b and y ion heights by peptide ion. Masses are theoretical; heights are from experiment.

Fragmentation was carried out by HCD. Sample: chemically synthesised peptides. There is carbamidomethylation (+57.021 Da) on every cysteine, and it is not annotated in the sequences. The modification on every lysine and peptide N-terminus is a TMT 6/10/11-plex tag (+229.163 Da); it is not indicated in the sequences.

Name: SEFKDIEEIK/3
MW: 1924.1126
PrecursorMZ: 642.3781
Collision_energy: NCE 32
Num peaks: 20
317.202 4 b1
376.276 16 y1
446.245 7 b2
475.789 7 b4++
489.360 11 y2
533.303 100 b5++
589.845 19 b6++
593.313 2 b3
618.402 14 y3
654.366 23 b7++
666.911 6 y7++
718.887 27 b8++
740.445 15 y8++
747.445 14 y4
775.429 13 b9++
804.966 8 y9++
860.529 35 y5
975.556 5 y6
1065.598 3 b5
1436.767 2 b8

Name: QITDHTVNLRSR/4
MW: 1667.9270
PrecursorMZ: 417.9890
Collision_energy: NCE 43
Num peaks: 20
175.119 25 y1
262.151 13 y2
266.172 2 y4++
323.193 4 y5++
328.190 2 y8+++
358.229 100 b1
372.727 12 y6++
412.727 3 b5++
418.252 2 y3
423.251 27 y7++
463.251 1 b6++
471.313 16 b2
491.781 11 y8++
549.294 1 y9++
572.361 4 b3
599.818 1 y10++
645.379 4 y5
687.387 12 b4
744.448 2 y6
845.495 1 y7

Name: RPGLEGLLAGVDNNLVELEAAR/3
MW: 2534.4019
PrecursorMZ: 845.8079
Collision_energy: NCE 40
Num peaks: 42
175.119 53 y1
246.156 9 y2
270.676 2 b3++
317.193 46 y3
386.271 31 b1
391.740 26 b5++
420.250 55 b6++
446.236 21 y4
476.793 98 b7++
483.324 1 b2
533.335 100 b8++
559.320 53 y5
568.853 65 b9++
597.364 85 b10++
646.898 18 b11++
653.430 5 b4
688.362 73 y6
704.411 71 b12++
761.433 35 b13++
782.472 14 b5
787.431 92 y7
818.454 39 b14++
839.494 31 b6
874.996 6 b15++
900.515 36 y8
952.578 42 b7
989.052 2 b17++
998.539 3 y19++
1014.558 21 y9
1065.662 19 b8
1128.601 38 y10
1136.699 12 b9
1193.720 35 b10
1243.628 33 y11
1292.789 3 b11
1342.696 5 y12
1399.718 21 y13
1407.816 14 b12
1470.755 14 y14
1521.859 2 b13
1583.839 3 y15
1635.902 2 b14

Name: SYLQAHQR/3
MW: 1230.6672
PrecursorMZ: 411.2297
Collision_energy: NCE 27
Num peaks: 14
175.119 27 y1
220.622 30 y3++
256.140 24 y4++
303.178 25 y2
317.202 6 b1
440.236 57 y3
465.256 25 b6++
480.266 100 b2
511.274 74 y4
529.285 6 b7++
593.350 58 b3
639.332 26 y5
721.408 20 b4
792.445 8 b5

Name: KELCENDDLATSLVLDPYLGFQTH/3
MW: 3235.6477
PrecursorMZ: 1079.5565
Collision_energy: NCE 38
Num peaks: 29
156.077 19 y1
257.124 11 y2
358.739 5 b2++
385.183 4 y3
415.281 3 b3++
495.296 4 b4++
532.251 4 y4
559.818 7 b5++
587.428 5 b1
589.273 12 y5
616.839 5 b6++
674.353 21 b7++
702.357 6 y6
716.471 4 b2
731.866 100 b8++
788.408 29 b9++
823.927 24 b10++
829.555 3 b3
874.451 6 b11++
917.966 4 b12++
962.473 14 y8
974.509 1 b13++
989.585 2 b4
1077.500 2 y9
1118.628 2 b5
1190.584 2 y10
1232.671 1 b6
1347.698 2 b7
1462.725 3 b8

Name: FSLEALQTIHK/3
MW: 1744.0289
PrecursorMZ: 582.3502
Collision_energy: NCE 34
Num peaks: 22
257.171 68 y2++
313.713 14 y3++
364.237 11 y4++
376.276 52 y1
377.239 3 b1
428.266 5 y5++
464.271 4 b2
484.808 4 y6++
513.335 100 y2
520.327 3 y7++
577.355 12 b3
626.419 20 y3
684.906 2 y10++
685.388 4 b10++
706.397 28 b4
727.466 21 y4
777.434 54 b5
855.525 5 y5
890.518 25 b6
1018.577 8 b7
1119.625 7 b8
1232.709 2 b9

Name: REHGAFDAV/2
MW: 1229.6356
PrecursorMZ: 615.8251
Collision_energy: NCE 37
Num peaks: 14
118.086 2 y1
189.123 2 y2
355.201 7 b4++
386.271 2 b1
390.719 8 b5++
464.254 10 b6++
515.314 3 b2
521.767 100 b7++
557.286 11 b8++
652.373 2 b3
709.394 1 b4
716.336 2 y7
780.431 2 b5
1042.527 4 b7

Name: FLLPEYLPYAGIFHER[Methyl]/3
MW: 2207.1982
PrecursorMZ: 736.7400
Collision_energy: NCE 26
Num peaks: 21
189.135 2 y1
318.177 2 y2
386.709 3 y6++
422.227 5 y7++
455.236 5 y3
490.323 3 b2
503.759 3 y8++
552.285 100 y9++
602.305 10 y4
603.407 27 b3
608.827 10 y10++
715.389 4 y5
772.410 24 y6
803.407 1 y13++
829.502 47 b5
843.447 16 y7
992.565 44 b6
1006.510 9 y8
1103.563 72 y9
1105.650 48 b7
1216.647 2 y10

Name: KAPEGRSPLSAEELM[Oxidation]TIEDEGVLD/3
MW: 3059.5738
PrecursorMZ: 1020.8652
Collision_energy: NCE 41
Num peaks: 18
247.129 17 y2
294.218 2 b1++
329.736 2 b2++
442.784 3 b4++
549.345 4 b6++
587.428 22 b1
592.861 4 b7++
658.465 12 b2
697.930 6 b9++
741.446 10 b10++
776.964 10 b11++
841.486 40 b12++
884.561 11 b4
906.007 100 b13++
962.549 40 b14++
1036.067 8 b15++
1086.590 3 b16++
1184.715 2 b7

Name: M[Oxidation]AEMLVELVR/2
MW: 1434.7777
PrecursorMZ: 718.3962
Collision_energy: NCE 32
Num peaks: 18
175.119 100 y1
274.187 6 y2
377.206 19 b1
387.271 49 y3
448.243 7 b2
516.314 8 y4
577.285 11 b3
615.382 10 y5
708.326 19 b4
728.466 10 y6
821.410 26 b5
859.507 27 y7
920.478 15 b6
988.550 19 y8
1049.521 27 b7
1059.587 56 y9
1162.605 9 b8
1261.673 9 b9

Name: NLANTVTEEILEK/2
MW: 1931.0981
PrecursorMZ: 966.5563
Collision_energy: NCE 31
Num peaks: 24
344.213 77 b1
376.276 100 y1
457.297 77 b2
505.318 54 y2
528.334 69 b3
618.402 62 y3
642.377 54 b4
731.486 38 y4
743.425 54 b5
842.493 62 b6
860.529 31 y5
943.541 31 b7
989.572 23 y6
1072.584 31 b8
1090.619 77 y7
1189.688 31 y8
1201.626 46 b9
1290.735 23 y9
1314.710 38 b10
1404.778 38 y10
1427.794 23 b11
1475.815 38 y11
1556.837 23 b12
1588.900 15 y12

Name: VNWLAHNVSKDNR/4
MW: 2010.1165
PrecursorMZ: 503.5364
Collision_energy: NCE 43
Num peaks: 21
175.119 19 y1
289.162 80 y2
329.239 30 b1
381.227 2 y4++
400.221 3 y8+++
404.189 3 y3
424.743 8 y5++
443.282 100 b2
474.277 12 y6++
475.774 1 b6++
531.299 30 y7++
532.796 1 b7++
599.828 15 y8++
629.361 62 b3
635.347 13 y9++
691.889 2 y10++
742.445 20 b4
813.482 15 b5
848.479 3 y5
947.547 1 y6
1061.590 4 y7

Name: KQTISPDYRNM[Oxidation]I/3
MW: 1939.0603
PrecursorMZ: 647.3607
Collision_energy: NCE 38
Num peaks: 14
294.218 5 b1++
358.247 8 b2++
408.771 23 b3++
465.313 18 b4++
508.829 23 b5++
587.428 2 b1
614.869 100 b7++
696.400 4 b8++
712.345 16 y5
816.534 1 b3
924.424 2 y7
929.618 1 b4
1011.456 2 y8
1016.650 1 b5

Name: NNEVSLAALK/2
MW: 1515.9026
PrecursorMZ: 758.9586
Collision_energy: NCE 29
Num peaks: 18
344.213 34 b1
376.276 100 y1
458.256 28 b2
489.360 50 y2
560.397 60 y3
587.299 82 b3
631.434 68 y4
686.367 72 b4
744.518 32 y5
773.399 40 b5
831.550 96 y6
886.483 49 b6
930.619 67 y7
957.520 59 b7
1028.557 52 b8
1059.661 19 y8
1141.641 47 b9
1173.704 26 y9